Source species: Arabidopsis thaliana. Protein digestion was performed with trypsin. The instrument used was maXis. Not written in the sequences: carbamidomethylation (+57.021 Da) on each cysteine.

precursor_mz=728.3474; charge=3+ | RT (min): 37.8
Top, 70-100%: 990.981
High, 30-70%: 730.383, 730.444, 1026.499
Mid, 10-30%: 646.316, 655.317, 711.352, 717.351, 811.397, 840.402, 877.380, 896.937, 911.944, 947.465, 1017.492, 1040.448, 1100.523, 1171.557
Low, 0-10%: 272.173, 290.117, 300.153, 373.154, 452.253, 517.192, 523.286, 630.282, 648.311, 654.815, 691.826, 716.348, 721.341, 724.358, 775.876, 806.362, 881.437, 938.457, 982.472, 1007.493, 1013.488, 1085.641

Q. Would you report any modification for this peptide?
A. No, there is none to report.

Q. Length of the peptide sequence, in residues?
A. 21 residues in total.

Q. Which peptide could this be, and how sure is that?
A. MASTLEELHASTTSNSAFGTK
Estimated confidence: 0.99
Not ruled out: none found

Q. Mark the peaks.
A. 452.253 (y4), 523.286 (y5), 724.358 (y7), 811.397 (y8), 1013.488 (y10), 1100.523 (y11), 1171.557 (y12), 654.815 (y13++), 711.352 (y14++), 775.876 (y15++), 840.402 (y16++), 896.937 (y17++), 947.465 (y18++), 990.981 (y19++), 1026.499 (y20++), 290.117 (b3), 938.457 (y18-H2O++), 982.472 (y19-NH3++), 1017.492 (y20-H2O++), 373.154 (b4-H2O), 721.341 (b14-H2O++), 655.317 (y13++ iso1)

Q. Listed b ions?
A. b3.

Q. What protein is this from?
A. Non-lysosomal glucosylceramidase (C24_LOCUS25065, A0A5S9YEW5), residues 507 to 527; the same sequence is also encoded elsewhere (other genes: 5).

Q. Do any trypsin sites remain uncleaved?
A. No.

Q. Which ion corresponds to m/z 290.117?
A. The peak at m/z 290.117 is the ion b3, which here means the first 3 residues (MAS), charge 1+.